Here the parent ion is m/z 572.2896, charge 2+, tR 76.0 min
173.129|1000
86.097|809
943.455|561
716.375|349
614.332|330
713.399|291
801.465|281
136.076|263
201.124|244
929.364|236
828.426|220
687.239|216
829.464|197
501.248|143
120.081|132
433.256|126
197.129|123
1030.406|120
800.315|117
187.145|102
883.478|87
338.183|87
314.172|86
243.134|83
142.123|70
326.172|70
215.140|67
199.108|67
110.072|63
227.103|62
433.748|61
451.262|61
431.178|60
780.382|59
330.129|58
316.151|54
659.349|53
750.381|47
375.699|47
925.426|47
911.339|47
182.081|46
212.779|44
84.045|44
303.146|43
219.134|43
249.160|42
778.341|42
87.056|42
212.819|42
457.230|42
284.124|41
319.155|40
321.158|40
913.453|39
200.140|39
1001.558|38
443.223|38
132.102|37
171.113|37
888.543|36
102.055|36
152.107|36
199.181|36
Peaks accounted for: 182.08 [y1 +Y] | 338.18 [y2 +R] | 501.25 [y3 +Y] | 614.33 [y4 +L] | 713.40 [y5 +V] | 828.43 [y6 +D] | 943.46 [y7 +D] | 201.12 [b2 +SL] | 316.15 [b3 +D] | 431.18 [b4 +D] | 321.16 [y2-17] | 173.13 [a2] | 330.13 [int(DDV)] | 433.26 [int(LYR)] | 86.10 [Imm-L/I] | 136.08 [Imm-Y]
ID: SLDDVLYRY (almost certain, 99%)
Mods: none; Calculated mass: 1142.5608 Da; Precursor mass error: +3.4 ppm; Explained intensity: 53%; Backbone bonds with an ion: 7 of 8; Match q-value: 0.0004; Organism: Homo sapiens; Precursor neutral mass: 1142.565 Da; Order not fixed by the main ion series: S1-L2

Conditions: The sample was prepared from Homo sapiens. Conditions of this sample: extract: MHC class I immunoprecipitated peptides. A protease was not used on the sample before the peptides were measured. Source instrument: orbitrap.